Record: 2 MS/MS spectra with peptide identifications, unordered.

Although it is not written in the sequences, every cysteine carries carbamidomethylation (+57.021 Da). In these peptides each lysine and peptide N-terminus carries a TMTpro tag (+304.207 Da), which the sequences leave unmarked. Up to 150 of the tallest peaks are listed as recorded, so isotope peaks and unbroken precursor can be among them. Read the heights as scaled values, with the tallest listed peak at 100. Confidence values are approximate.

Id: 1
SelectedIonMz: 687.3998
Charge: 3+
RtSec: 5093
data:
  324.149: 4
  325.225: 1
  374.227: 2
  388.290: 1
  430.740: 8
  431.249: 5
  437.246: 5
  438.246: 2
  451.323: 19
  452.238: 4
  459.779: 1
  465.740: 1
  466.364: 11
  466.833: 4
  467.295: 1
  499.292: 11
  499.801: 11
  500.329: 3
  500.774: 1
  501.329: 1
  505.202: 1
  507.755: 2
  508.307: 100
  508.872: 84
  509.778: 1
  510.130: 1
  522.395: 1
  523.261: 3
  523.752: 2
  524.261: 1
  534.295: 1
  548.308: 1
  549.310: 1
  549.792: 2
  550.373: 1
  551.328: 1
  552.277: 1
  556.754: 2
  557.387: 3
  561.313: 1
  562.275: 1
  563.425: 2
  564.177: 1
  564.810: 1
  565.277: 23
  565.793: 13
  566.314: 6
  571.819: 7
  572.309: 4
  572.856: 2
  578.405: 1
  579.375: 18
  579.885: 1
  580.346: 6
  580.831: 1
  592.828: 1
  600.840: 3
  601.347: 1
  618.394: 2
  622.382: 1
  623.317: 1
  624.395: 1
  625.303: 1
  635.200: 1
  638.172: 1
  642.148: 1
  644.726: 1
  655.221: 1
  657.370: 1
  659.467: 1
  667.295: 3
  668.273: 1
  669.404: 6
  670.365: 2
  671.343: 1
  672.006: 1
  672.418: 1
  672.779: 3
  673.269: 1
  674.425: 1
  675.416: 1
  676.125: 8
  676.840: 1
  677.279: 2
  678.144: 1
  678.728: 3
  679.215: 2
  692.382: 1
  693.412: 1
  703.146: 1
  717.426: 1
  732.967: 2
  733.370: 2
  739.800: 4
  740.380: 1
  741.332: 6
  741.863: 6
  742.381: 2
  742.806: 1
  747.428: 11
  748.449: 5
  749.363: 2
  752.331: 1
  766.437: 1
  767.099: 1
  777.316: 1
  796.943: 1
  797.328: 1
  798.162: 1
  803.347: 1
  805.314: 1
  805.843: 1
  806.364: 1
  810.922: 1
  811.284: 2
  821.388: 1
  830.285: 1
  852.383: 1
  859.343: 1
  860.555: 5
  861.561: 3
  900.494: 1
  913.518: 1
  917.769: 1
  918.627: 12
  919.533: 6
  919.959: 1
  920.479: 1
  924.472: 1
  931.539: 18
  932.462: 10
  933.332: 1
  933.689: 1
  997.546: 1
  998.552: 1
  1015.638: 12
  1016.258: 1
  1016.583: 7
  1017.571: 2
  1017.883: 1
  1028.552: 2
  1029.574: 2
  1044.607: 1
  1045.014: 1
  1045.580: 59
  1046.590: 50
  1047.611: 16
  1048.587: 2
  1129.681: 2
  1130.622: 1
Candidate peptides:
* AELEIANPPELQK	99%
Fragment annotation: PPEL internal (437.246), PPEL internal iso1 (438.246), y1 (451.323), y5++ (459.779), y6-H2O++ (499.292), y6-NH3++ (499.801), y6++ (508.307), y2 (579.375), y8++ (600.840), y8++ iso1 (601.347), b3 (618.394), y9++ (657.370), y3-NH3 (675.416), b4 (747.428), b6-H2O (913.518), b6 (931.539), y6 (1015.638), b7-NH3 (1028.552), b7 (1045.580), b7 iso1 (1046.590), b7 iso2 (1047.611), y7 (1129.681)

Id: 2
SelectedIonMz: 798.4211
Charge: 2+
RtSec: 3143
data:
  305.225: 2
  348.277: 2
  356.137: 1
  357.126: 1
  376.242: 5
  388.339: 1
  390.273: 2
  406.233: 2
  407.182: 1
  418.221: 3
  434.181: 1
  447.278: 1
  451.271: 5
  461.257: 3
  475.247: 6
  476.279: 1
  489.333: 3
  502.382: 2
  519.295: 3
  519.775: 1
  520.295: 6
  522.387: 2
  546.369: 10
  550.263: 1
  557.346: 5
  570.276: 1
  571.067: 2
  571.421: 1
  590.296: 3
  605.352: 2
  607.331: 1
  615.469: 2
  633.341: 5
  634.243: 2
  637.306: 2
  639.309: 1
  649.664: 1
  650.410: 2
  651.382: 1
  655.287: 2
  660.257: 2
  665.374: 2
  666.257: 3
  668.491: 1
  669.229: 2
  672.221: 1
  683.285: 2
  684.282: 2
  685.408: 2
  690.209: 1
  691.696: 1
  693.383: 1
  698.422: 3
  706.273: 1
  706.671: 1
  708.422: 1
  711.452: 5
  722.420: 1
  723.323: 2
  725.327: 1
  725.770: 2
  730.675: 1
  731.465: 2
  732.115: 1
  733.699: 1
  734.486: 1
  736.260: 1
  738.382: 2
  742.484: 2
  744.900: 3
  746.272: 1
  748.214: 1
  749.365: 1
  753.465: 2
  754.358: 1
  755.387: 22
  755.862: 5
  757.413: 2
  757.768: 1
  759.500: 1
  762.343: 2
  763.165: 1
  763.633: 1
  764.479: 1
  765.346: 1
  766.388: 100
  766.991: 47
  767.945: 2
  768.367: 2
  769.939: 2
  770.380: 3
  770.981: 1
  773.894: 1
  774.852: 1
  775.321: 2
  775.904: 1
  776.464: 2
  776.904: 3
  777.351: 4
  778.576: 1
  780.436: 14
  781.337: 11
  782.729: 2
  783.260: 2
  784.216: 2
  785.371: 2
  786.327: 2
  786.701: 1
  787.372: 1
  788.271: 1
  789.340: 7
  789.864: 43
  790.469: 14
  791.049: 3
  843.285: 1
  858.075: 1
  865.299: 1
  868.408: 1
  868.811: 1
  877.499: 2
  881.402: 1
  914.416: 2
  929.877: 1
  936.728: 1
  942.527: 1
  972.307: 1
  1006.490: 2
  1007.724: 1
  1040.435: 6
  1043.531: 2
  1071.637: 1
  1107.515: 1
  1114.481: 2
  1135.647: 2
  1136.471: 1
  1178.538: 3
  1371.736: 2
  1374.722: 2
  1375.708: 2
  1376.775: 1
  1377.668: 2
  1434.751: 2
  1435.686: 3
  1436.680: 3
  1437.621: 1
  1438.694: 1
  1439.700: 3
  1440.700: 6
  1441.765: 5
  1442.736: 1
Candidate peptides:
* LAM[Oxidation]QLEEQASR	90%
Fragment annotation: y4 (461.257), b2 (489.333), y5 (590.296), b5 (877.499), y9 (1107.515), y10 (1178.538)

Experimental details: Sample: Homo sapiens. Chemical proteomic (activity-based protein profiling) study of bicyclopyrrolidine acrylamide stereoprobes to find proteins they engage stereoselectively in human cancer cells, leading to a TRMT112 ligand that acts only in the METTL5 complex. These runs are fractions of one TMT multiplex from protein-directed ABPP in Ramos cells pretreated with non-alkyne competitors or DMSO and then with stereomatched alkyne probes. Digestion was done with trypsin. Ions fragmented via CID.